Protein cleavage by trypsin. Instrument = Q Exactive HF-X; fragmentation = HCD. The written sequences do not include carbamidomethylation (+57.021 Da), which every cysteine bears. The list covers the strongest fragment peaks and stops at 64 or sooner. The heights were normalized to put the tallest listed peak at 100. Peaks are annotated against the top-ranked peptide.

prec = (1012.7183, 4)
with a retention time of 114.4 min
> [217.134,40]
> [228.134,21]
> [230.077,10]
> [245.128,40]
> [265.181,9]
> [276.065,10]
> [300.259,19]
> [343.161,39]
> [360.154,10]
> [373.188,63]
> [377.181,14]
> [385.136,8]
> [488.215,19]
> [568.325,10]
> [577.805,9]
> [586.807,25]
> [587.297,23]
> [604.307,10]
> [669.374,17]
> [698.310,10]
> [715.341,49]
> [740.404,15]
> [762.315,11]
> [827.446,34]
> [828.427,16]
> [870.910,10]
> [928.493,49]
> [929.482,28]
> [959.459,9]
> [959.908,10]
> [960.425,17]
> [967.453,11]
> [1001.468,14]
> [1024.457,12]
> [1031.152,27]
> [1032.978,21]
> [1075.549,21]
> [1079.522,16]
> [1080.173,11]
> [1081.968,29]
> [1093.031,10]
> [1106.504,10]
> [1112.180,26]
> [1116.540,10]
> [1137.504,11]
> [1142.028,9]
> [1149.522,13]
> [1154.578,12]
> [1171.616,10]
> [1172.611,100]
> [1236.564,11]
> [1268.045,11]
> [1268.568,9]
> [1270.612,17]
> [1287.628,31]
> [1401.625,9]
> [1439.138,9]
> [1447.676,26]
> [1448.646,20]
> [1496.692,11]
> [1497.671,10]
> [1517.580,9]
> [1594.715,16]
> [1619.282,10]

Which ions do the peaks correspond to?
y2 265.18
y5 568.33
y6 669.37
y7 740.40
y8 827.45
y9 928.49
y10 1075.55
y11 1172.61
y11²⁺ 586.81
y12 1287.63
y13 1447.68
y14 1594.72
y17²⁺ 967.45
y26²⁺ 1496.69
y28³⁺ 1079.52
b2 228.13
b3 343.16
b6 715.34
b8 959.46
b19²⁺ 1106.50
y11-H2O 1154.58
y11-H2O²⁺ 577.81
y12-NH3 1270.61
b6-NH3 698.31
int. PF-CO 217.13
int. ND 230.08
int. PF 245.13
int. CD 276.07
int. DPF 360.15
int. PFQ 373.19
int. DPFQ 488.22
int. PEIFCD 762.32

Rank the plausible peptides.
LNDPFQPFPGNDS(+79.97)PK(+4.03)EK(+4.03)DPEIFCDPFTSATTTTNK(+4.03)
Probability: 90%

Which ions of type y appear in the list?
y2, y5, y6, y7, y8, y9, y10, y11, y12, y13, y14, y17, y26 and y28.

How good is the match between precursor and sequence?
m/z (calc) = 1012.7241; error = -5.8 ppm.

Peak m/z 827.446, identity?
The peak at m/z 827.446 is the ion y8, which here means the last 8 residues (SATTTTNK), charge 1+.